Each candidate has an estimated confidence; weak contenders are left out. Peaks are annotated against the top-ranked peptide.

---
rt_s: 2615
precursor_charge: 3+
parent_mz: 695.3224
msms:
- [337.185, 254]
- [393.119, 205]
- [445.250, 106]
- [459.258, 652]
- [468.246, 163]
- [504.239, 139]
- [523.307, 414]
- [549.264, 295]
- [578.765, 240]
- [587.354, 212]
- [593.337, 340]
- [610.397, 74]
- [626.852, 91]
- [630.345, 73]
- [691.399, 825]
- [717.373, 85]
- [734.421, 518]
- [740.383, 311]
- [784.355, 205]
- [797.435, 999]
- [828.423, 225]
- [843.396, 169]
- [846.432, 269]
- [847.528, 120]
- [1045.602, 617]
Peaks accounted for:
- 393.119: b3
- 459.258: y4
- 523.307: y9^2
- 587.354: y5
- 593.337: y11-98^2
- 691.399: y13-98^2
- 734.421: y6
- 740.383: y13^2
- 797.435: y15-98^2
- 846.432: y15^2
- 1045.602: y9
Proposed peptides:
- S(+79.97)PQPDPVGT(+79.97)PTIFKPQSK (highly likely, 90%)
Theoretical neutral mass: 2082.9428 Da | Precursor mass error: +1.2 ppm | Cleavages seen: 6 of 17 | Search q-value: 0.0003 | Protein: Proliferation marker protein Ki-67 (MKI67, P46013) | Species: Homo sapiens | Neutral mass: 2082.945 Da

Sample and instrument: Sample origin: Homo sapiens. Sample conditions: strain: P31/FUJ; material: acute myeloid leukaemia cell line cells; health: acute myeloid leukaemia; extract: phosphopeptide enrichment (TiO2). Protein digestion was performed with trypsin. Instrument | Q Exactive.